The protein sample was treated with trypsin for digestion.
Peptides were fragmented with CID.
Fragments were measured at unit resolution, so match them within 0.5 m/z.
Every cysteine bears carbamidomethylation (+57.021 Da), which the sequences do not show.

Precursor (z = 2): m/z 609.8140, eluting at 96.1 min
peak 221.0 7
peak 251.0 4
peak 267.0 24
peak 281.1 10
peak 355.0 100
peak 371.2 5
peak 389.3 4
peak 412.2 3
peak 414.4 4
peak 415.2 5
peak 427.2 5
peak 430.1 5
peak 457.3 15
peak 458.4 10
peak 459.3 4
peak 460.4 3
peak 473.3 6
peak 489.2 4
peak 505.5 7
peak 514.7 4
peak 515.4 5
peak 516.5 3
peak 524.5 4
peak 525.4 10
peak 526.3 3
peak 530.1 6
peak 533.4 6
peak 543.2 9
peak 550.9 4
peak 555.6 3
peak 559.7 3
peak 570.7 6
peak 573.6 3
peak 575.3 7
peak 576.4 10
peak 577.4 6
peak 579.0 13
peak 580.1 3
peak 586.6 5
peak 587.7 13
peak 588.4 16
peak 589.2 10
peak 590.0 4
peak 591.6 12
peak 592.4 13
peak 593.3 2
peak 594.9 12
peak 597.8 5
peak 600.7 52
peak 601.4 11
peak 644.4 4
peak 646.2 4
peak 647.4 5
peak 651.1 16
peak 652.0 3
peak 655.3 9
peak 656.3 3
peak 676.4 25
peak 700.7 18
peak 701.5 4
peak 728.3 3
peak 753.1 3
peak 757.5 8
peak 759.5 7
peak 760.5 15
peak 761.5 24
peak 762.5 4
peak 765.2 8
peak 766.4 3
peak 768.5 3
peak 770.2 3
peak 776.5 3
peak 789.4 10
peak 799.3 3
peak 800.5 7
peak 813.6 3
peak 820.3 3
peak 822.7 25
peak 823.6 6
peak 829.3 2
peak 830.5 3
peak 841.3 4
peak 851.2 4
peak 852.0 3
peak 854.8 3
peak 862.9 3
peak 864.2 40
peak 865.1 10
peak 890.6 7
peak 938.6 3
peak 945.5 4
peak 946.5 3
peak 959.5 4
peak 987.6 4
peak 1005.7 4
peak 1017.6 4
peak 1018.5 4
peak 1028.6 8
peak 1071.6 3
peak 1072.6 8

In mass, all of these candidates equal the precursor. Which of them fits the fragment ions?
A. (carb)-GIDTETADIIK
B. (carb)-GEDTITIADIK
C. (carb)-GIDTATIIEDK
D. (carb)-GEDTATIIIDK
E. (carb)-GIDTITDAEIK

Option E. Count the b and y ions that match: 7 for A, 3 for B, 6 for C, 3 for D and 15 for E.

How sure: 85%
Fragment annotation:
  389.3 y(3)
  575.3 y(5)
  676.4 y(6)
  789.4 y(7)
  890.6 y(8)
  430.1 b(4)
  543.2 b(5)
  644.4 b(6)
  830.5 b(8)
  959.5 b(9)
  1072.6 b(10)
  371.2 y(3)-H2O
  412.2 b(4)-H2O
  525.4 b(5)-H2O
  600.7 p-H2O^2
  526.3 b(5)-H2O isotope